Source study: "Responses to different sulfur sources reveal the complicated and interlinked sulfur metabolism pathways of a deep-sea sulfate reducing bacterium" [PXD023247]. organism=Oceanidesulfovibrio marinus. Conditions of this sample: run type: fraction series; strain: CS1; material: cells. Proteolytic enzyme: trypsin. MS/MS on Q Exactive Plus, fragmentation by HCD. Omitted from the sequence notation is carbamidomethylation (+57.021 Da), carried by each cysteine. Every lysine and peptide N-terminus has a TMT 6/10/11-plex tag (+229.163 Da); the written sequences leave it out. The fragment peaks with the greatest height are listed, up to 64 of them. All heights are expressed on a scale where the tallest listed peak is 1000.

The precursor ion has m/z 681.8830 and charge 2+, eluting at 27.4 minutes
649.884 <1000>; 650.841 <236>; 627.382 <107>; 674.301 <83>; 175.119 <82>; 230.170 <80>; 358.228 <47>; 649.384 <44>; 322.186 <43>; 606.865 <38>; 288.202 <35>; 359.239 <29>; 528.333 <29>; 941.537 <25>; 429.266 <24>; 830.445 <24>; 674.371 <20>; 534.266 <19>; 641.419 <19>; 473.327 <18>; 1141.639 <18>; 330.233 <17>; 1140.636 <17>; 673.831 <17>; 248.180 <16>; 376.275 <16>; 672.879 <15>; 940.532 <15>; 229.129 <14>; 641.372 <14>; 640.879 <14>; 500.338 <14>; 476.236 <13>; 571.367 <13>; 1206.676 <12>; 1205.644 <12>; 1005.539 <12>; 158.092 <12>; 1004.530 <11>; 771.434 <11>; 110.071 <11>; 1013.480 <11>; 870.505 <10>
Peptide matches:
- QAVLSM[Oxidation]ELAR (probable, 90%)
Elemental formula: C55[13C]4H104N15[15N]O18S | Theoretical neutral mass: 1361.7540 Da | Bonds covered: 6 of 9 | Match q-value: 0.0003 | Taxon: Oceanidesulfovibrio marinus | Observed mass: 1361.751 Da
Assignments: 158.092 is y1-17, 175.119 is y1, 229.129 is y2-17, 230.170 is intact tag, 330.233 is a1, 358.228 is b1, 359.239 is y3, 429.266 is b2, 500.338 is a3, 528.333 is b3, 641.419 is b4, 649.884 is parent-64(2+), 672.879 is parent-18(2+), 771.434 is y7-64, 870.505 is y8-64, 940.532 is b7-64, 941.537 is y9-64, 1004.530 is b7, 1005.539 is y9